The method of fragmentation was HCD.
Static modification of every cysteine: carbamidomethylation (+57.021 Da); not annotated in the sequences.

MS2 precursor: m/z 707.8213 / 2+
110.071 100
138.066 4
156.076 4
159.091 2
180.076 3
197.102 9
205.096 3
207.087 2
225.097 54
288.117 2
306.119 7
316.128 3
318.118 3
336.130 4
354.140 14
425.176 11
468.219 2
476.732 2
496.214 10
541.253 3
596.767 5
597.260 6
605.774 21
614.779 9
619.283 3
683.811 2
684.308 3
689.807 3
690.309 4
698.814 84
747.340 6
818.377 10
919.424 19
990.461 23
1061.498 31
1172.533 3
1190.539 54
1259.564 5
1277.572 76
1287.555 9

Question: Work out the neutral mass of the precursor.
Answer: Multiplying (m/z − 1.00728) by 2 gives a neutral mass of 1413.628 Da.

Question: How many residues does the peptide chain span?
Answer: 12 amino acid residues.

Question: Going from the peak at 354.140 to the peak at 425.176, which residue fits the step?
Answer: The interval measures 71.036 and matches alanine (A), residue mass 71.037.

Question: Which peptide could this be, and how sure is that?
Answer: HSEAATAQREEW (prob. 0.99)

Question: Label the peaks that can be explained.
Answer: 110.07 immonium H; 159.09 immonium W; 197.10 a2; 205.10 y1; 207.09 b2-H2O; 225.10 b2; 288.12 internal SEA; 316.13 y2-H2O; 336.13 b3-H2O; 354.14 b3; 425.18 b4; 468.22 b9-NH3++; 476.73 b9++; 496.21 b5; 541.25 b10++; 596.77 b11-H2O++; 597.26 b6; 605.77 b11++; 619.28 y4; 698.81 parent-H2O++; 747.34 y5; 818.38 y6; 919.42 y7; 990.46 y8; 1061.50 y9; 1172.53 y10-H2O; 1190.54 y10; 1259.56 y11-H2O; 1277.57 y11

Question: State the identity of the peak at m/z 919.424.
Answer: Assignment for m/z 919.424: y7, i.e. the last 7 residues (TAQREEW), charge 1+.

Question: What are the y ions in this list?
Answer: y1, y4, y5, y6, y7, y8, y9, y10 and y11.

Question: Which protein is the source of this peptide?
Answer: Heterogeneous nuclear ribonucleoprotein D0 (HNRNPD, Q14103), residues 86 to 97.